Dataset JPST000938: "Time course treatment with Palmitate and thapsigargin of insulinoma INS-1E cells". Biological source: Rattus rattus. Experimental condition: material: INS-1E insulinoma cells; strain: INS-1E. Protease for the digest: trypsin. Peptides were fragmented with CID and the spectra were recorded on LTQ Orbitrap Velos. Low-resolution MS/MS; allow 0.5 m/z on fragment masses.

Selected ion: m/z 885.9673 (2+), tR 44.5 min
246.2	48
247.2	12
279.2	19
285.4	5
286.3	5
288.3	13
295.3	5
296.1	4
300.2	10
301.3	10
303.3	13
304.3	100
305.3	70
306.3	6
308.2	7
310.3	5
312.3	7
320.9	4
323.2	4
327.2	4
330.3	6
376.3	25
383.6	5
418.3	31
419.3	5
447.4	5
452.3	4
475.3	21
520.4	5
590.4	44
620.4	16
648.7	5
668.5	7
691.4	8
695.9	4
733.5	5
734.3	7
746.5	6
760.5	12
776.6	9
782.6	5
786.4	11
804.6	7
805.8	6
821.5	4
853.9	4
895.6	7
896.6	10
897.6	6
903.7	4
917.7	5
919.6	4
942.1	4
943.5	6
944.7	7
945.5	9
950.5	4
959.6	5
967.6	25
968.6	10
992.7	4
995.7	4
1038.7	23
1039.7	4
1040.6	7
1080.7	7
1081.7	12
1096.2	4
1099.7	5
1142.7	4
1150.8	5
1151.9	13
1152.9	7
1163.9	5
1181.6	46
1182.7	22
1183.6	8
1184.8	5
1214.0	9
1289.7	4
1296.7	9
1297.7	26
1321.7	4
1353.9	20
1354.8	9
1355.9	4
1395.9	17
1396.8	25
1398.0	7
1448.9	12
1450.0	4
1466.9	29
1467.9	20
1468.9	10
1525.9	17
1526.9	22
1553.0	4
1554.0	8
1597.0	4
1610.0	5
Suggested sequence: [iTRAQ8plex]-AVDTLAYLSDGDAR
Certainty: highly likely
Theoretical neutral mass: 1769.9102 Da; Mass error: +5.5 ppm; Stretches of unproven order: S9-D10, G11-D12
Peaks accounted for: 246.2 -> y2; 376.3 -> b1; 418.3 -> y4; 419.3 -> y4 isotope; 447.4 -> a2; 475.3 -> b2; 590.4 -> b3; 620.4 -> y6; 691.4 -> b4; 733.5 -> y7; 776.6 -> a5; 786.4 -> b5-H2O; 804.6 -> b5; 896.6 -> y8; 897.6 -> y8 isotope; 950.5 -> y9-NH3; 967.6 -> y9; 968.6 -> y9 isotope; 1038.7 -> b7; 1039.7 -> b7 isotope; 1080.7 -> y10; 1151.9 -> b8; 1152.9 -> b8 isotope; 1181.6 -> y11; 1182.7 -> y11 isotope; 1296.7 -> y12; 1353.9 -> b10; 1354.8 -> b10 isotope; 1395.9 -> y13; 1525.9 -> b12; 1597.0 -> b13